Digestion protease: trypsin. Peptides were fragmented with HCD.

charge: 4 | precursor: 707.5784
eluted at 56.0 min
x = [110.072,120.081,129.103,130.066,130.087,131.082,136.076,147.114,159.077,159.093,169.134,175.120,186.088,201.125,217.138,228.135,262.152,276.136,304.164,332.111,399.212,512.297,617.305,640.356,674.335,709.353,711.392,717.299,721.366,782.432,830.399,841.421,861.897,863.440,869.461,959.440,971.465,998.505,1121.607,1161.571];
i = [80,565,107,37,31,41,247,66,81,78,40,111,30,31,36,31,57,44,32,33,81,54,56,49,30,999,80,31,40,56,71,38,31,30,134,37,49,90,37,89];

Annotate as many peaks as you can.
mz,ion
175.120,y1
262.152,y2
399.212,y3
512.297,y4
640.356,y5
711.392,y6
782.432,y7
869.461,y8
998.505,y9
1161.571,y10
861.897,y15(2+)
159.077,b2
830.399,b8
131.082,a2
186.088,internal-GQ
228.135,internal-LN
276.136,internal-FQ
332.111,internal-SED
110.072,imm(H)
120.081,imm(F)
136.076,imm(Y)

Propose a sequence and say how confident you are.
ASSEDLNLFQFNDGQYESAAQLHSR
Estimated confidence: almost certain

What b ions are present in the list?
b2 and b8.

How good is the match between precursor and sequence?
Computed m/z 707.5784, giving 0.0 ppm error.

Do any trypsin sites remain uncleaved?
None.